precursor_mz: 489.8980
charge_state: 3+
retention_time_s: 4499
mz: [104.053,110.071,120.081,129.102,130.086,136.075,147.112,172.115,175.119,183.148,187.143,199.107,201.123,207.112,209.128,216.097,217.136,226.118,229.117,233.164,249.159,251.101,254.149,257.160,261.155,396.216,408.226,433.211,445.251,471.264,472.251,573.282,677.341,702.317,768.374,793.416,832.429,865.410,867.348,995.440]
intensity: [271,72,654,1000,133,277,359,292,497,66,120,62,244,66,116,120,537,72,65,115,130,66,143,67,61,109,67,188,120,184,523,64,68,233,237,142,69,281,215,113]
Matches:
  MIDIKDNDDFNK - 90%
Precursor error: +0.7 ppm | Matched intensity: 42% | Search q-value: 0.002
Annotation: 104.053 [imm M], 120.081 [imm F], 129.102 [y(1)-H2O], 130.086 [y(1)-NH3], 147.112 [y(1)], 217.136 [a(2)], 261.155 [y(2)], 408.226 [y(3)], 867.348 [y(7)], 995.440 [y(8)]

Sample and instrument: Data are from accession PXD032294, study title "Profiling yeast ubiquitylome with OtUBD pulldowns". The material is from Saccharomyces cerevisiae. Sample conditions: material: whole cell lysate, affinity pulldown eluate; medium: YPD; time: mid-exponential phase. Proteins were cut into peptides with trypsin. The measurements were made on Q Exactive.